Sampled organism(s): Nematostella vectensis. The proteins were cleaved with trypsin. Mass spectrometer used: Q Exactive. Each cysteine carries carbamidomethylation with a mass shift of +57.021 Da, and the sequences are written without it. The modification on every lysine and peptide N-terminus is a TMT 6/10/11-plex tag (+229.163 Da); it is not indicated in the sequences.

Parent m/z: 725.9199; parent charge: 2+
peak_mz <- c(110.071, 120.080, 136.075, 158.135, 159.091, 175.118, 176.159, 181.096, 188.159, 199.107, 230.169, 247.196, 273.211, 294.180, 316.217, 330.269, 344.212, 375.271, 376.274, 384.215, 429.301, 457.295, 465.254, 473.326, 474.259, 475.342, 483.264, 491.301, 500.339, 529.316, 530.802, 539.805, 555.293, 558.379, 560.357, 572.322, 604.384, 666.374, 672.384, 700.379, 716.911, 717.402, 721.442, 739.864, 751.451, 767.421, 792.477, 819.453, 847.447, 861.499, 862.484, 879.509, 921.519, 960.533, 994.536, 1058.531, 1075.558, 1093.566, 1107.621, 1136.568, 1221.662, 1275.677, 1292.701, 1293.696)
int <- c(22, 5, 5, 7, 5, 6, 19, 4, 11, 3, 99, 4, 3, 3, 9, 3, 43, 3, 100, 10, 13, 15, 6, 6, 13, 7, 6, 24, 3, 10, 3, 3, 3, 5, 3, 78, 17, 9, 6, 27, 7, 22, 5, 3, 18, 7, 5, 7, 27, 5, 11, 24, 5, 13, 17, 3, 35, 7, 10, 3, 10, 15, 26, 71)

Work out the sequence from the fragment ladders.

A precursor at m/z 725.9199 with charge 2+ means a neutral mass of 1449.825 Da.

y ladder as read from the C-terminus, with water plus a proton (19.018) as the base:
y1 376.274: +357.256 = K(+229.16)
y2 491.301: +115.027 = D
y3 604.384: +113.083 = L/I
y4 751.451: +147.067 = F
y5 879.509: +128.058 = Q
y6 994.536: +115.027 = D
y7 1107.621: +113.085 = L/I
MH+ exceeds the last y ion by 343.21, corresponding to N with the terminal +229.16

We read the b series from the N-terminus, starting from a proton (1.007):
b1 344.212: +343.205 = N with the terminal +229.16
b2 457.295: +113.083 = L/I
b3 572.322: +115.027 = D
b4 700.379: +128.057 = Q
b5 847.447: +147.068 = F
b6 960.533: +113.086 = L/I
b7 1075.558: +115.025 = D
MH+ minus water minus the last b ion: 357.26 = K(+229.16)

The spectrum matches NLDQFIDK, whose calculated mass is 1449.823 Da. The ladders do not distinguish L from I.

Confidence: confident, 99%
Fragment annotation:
mz,ion
376.274,y1
491.301,y2
604.384,y3
751.451,y4
879.509,y5
994.536,y6
1107.621,y7
344.212,b1
457.295,b2
572.322,b3
700.379,b4
847.447,b5
960.533,b6
1075.558,b7
861.499,y5-H2O
862.484,y5-NH3
555.293,b3-NH3
1058.531,b7-NH3
316.217,a1
429.301,a2
672.384,a4
819.453,a5
716.911,p-H2O^2
717.402,p-NH3^2
120.080,Imm-F
230.169,whole tag